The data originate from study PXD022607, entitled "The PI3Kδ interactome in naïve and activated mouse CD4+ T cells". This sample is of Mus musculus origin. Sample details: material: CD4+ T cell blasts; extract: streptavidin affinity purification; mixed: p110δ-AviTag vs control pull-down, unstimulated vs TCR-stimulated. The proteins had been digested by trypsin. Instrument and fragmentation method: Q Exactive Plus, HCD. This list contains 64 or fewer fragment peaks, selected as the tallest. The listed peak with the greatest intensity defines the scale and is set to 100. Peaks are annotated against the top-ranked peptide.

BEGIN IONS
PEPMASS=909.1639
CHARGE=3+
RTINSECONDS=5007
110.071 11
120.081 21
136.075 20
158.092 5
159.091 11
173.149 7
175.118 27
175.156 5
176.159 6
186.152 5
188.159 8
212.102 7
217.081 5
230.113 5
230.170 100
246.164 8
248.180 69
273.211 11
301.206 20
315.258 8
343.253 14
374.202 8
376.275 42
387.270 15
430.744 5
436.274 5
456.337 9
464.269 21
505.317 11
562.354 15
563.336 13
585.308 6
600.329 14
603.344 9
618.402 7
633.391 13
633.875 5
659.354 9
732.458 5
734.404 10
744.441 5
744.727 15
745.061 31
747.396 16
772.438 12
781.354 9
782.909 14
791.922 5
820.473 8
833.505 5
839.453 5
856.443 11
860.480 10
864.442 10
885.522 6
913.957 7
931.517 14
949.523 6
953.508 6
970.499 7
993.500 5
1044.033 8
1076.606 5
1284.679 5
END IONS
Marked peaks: [(376.275, "y1 +K[TMT6plex]"), (505.317, "y2 +E"), (618.402, "y3 +L"), (820.473, "y4 +W[Oxidation]"), (949.523, "y5 +E"), (931.517, "y11++"), (301.206, "b1 +[TMT6plex]-A"), (464.269, "b2 +Y"), (563.336, "b3 +V"), (864.442, "b5 +WD"), (782.909, "b9++"), (839.453, "b10++ +L"), (953.508, "b12++ +VE"), (273.211, "a1"), (436.274, "a2"), (136.075, "immonium Y"), (159.091, "immonium W"), (230.170, "whole tag")]
Possible sequences:
- [TMT6plex]-AYVWDNNK[TMT6plex]DLVEW[Oxidation]LEK[TMT6plex], strong, 90%
Modified residues: a TMT 6/10/11-plex tag on the N-terminus, a TMT 6/10/11-plex tag on K8, oxidation on W13 and a TMT 6/10/11-plex tag on K16; Elemental formula: C118[13C]12H196N25[15N]3O35; Monoisotopic mass: 2724.4732 Da; Mass error: -1.2 ppm; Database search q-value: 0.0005; Protein: Acetyl-CoA carboxylase 1 (Acaca, Q5SWU9); Position in protein: 2260-2275; Observed mass: 2724.470 Da; Order not shown by the fragments: W4-D5, N6-D9